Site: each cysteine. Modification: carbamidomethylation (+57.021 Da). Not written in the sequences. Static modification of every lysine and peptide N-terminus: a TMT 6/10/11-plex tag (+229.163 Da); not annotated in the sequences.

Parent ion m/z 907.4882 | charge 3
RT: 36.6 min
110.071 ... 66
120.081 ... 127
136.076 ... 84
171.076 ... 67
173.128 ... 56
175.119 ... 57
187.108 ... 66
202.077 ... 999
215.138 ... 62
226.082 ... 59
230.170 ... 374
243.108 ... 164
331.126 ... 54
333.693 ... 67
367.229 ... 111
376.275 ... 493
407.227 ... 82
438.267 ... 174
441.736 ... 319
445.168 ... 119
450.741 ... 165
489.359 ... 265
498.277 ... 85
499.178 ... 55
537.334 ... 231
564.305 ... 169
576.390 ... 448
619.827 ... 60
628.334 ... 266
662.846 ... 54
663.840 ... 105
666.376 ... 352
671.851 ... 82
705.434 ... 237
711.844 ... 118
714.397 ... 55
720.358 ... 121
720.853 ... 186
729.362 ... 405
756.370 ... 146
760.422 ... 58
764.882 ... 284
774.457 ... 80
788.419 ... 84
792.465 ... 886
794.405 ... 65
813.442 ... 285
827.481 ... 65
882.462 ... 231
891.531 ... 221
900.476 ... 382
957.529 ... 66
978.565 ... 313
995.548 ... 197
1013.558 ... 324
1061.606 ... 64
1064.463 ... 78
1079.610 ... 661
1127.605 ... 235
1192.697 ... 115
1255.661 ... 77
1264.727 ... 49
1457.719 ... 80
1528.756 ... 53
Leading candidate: HAVEFSINQSDAITSVSESLK
Assignment confidence: 99%
Bond coverage: 20 of 20 | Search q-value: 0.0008 | Order not fixed by the main ion series: none
Fragment assignments:
110.071 H immonium
120.081 F immonium
187.108 internal SV
215.138 internal IT
230.170 tag ion
243.108 internal NQ
331.126 internal QSD
333.693 b4++
367.229 b1+
376.275 y1+
407.227 b5++
438.267 b2+
441.736 b6-H2O++
445.168 internal NQSD
450.741 b6++
489.359 y2+
498.277 b7-H2O++
537.334 b3+
564.305 b8++
576.390 y3+
619.827 b9-NH3++
628.334 b9++
662.846 b10-H2O++
666.376 b4+
671.851 b10++
705.434 y4+
720.358 b11-H2O++
720.853 b11-NH3++
729.362 b11++
756.370 b12-NH3++
764.882 b12++
774.457 y5-H2O+
788.419 y13-H2O++
792.465 y5+
813.442 b5+
882.462 b6-H2O+
891.531 y6+
900.476 b6+
978.565 y7+
995.548 b7-H2O+
1013.558 b7+
1061.606 y8-H2O+
1079.610 y8+
1127.605 b8+
1192.697 y9+
1255.661 b9+
1457.719 b11+
1528.756 b12+

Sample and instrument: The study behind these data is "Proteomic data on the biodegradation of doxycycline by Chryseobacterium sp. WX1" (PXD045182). Sample species: Chryseobacterium sp. P567. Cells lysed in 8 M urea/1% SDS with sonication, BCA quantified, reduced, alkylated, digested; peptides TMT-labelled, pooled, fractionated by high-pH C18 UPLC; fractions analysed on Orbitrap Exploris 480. Recorded for this sample: strain: WX1; material: cells; time: 24 h; medium: doxycycline degradation medium. Digested with trypsin. MS instrument: Orbitrap Exploris 480 | fragmentation: HCD.